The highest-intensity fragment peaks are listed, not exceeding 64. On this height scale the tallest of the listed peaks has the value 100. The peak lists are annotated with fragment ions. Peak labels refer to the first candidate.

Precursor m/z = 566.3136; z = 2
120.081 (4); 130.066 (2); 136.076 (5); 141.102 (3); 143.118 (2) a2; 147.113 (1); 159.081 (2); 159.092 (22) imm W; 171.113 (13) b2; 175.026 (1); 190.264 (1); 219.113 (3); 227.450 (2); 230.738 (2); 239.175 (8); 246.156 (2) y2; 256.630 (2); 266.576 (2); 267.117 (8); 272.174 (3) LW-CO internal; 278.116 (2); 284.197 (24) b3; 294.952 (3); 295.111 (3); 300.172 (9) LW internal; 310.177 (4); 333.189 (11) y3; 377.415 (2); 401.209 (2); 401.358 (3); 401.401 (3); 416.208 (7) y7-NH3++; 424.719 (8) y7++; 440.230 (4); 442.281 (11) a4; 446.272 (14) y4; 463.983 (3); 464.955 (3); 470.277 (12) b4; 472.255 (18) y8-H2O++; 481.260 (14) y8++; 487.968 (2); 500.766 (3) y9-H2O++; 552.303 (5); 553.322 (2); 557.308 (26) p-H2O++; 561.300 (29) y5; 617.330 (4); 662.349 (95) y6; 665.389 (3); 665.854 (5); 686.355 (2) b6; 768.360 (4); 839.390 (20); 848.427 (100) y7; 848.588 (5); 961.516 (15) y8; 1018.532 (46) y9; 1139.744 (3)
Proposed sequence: IGLWTDISAR, 0.99
Monoisotopic mass: 1130.6084 Da
Mass error: +3.7 ppm
Source protein: DNA damage-binding protein 1 (DDB1, Q16531)
Residues: 558-567
Organism: Homo sapiens
Order taken from the database: A9-R10

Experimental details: The sample under study is from Homo sapiens. Note that fragmentation was by HCD.